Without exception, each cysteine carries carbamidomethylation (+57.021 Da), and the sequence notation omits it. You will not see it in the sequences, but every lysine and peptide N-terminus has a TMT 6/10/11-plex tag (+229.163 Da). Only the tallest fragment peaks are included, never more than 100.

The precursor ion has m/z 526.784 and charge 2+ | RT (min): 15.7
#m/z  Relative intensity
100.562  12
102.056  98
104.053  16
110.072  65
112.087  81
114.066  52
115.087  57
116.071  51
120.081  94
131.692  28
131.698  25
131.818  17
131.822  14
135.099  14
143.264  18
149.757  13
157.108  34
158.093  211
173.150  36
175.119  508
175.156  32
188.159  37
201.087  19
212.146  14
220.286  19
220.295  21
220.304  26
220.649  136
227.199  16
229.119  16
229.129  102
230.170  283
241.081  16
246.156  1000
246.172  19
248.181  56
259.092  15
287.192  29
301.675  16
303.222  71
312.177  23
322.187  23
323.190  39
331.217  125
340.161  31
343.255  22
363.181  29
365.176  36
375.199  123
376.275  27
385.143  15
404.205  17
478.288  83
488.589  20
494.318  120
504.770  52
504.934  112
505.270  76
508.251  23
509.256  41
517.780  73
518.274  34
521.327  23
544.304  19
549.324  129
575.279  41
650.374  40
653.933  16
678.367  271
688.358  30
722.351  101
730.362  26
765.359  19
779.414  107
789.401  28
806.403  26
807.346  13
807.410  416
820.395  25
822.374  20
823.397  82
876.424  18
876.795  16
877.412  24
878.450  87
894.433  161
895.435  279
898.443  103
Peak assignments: 102.056 [imm E]; 112.087 [imm R-NH3]; 120.081 [imm F]; 157.108 [y1-H2O]; 158.093 [y1-NH3]; 175.119 [y1]; 201.087 [AE internal]; 229.129 [y2-NH3]; 230.170 [intact tag]; 241.081 [EE-H2O internal]; 246.156 [y2]; 259.092 [EE internal]; 303.222 [a1]; 331.217 [b1]; 375.199 [y3]; 478.288 [b2]; 517.780 [p-H2O 2+]; 518.274 [p-NH3 2+]; 521.327 [a3]; 549.324 [b3]; 575.279 [y5]; 650.374 [a4]; 678.367 [b4]; 722.351 [y6]; 779.414 [a5]; 789.401 [b5-H2O]; 807.410 [b5]; 878.450 [b6]
Best match: TFAEEAR
Confidence: confident
Modifications: only the fixed ones; Explained intensity: 63%; Bond coverage: 6 of 6; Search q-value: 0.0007

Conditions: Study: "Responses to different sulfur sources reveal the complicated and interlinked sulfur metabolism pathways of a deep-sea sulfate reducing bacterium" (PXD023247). Sampled organism(s): Oceanidesulfovibrio marinus. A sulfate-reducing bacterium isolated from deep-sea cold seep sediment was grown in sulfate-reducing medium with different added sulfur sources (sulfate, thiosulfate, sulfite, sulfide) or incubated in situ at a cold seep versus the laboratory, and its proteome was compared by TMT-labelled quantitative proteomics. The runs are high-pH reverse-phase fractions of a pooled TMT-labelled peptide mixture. Sample conditions: run type: fraction series; strain: CS1; material: cells. Proteins were digested with trypsin. Fragmentation: HCD; instrument: Q Exactive Plus.